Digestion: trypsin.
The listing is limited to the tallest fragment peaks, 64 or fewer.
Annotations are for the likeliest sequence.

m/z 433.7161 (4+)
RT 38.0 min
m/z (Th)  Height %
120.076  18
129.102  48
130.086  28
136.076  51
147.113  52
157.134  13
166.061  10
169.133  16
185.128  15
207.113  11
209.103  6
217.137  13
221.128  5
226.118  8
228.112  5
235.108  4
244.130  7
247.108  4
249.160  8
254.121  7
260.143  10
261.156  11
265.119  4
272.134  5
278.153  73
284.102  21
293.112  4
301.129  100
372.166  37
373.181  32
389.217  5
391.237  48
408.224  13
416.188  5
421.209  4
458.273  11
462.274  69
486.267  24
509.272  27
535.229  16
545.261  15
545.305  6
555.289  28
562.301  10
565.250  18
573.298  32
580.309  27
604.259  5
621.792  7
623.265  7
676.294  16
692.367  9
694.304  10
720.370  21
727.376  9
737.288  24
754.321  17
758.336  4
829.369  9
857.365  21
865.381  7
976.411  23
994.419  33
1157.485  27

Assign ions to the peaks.
y1 +K 147.113, y2 +M 278.153, y3 +L 391.237, y4 +A 462.274, b2 +YH 301.129, b3 +A 372.166, b4 +Y 535.229, b6 +SD 737.288, b7 +K 865.381, b8 +E 994.419, b9 +Y 1157.485, y1-H2O 129.102, y1-NH3 130.086, y2-H2O 260.143, b8-H2O 976.411, int. LA-CO 157.134, int. LA 185.128, int. AY-CO 207.113, int. HA 209.103, int. AY 235.108, int. DK 244.130, int. EY-CO 265.119, int. EY 293.112, int. KEY 421.209, immonium Y 136.076

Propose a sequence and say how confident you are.
  YHAYSDKEYLALMK (confident)

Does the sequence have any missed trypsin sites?
Yes, 1; the enzyme did not cut after K7.

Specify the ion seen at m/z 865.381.
What appears at m/z 865.381 is b7, namely the first 7 residues (YHAYSDK), charge 1+.

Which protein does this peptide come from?
alpha-glucosidase (SMACR_08406, A0A8S8ZKS2), residues 650 to 663.

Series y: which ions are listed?
y1, y2, y3 and y4.